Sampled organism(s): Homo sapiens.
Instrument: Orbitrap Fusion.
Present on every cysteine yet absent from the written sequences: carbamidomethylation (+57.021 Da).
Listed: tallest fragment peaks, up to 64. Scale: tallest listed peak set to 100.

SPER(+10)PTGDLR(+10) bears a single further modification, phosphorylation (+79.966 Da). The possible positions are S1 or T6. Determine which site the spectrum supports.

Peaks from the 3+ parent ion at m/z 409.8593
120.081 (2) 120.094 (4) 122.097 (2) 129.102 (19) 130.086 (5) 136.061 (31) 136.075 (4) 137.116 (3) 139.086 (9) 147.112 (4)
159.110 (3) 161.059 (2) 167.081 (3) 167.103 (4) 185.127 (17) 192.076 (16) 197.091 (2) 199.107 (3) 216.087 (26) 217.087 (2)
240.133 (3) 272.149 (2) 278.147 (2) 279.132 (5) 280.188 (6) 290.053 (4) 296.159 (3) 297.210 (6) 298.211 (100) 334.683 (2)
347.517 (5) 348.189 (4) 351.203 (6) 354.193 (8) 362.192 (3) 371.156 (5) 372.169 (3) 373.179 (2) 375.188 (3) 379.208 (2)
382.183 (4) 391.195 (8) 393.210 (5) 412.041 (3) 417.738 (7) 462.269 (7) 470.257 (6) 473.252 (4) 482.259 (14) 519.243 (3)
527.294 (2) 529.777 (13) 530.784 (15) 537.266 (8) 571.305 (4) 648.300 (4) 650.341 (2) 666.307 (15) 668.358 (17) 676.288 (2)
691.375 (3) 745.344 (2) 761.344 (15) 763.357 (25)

S1 accounts for y8++ at 482.259, y9++ at 530.784 and y6 at 668.358, which T6 cannot do. The site is S1: S(ph)PER(+10)PTGDLR(+10).

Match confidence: 99%
Identified fragments:
185.127	y1 +R(+10)
298.211	y2 +L
470.257	y4 +GD
571.305	y5 +T
668.358	y6 +P
334.683	y6++
417.738	y7++ +R(+10)
482.259	y8++ +E
530.784	y9++ +P
354.193	y9+++
167.081	b2-H3PO4
371.156	internal PTGD
393.210	internal PER(+10)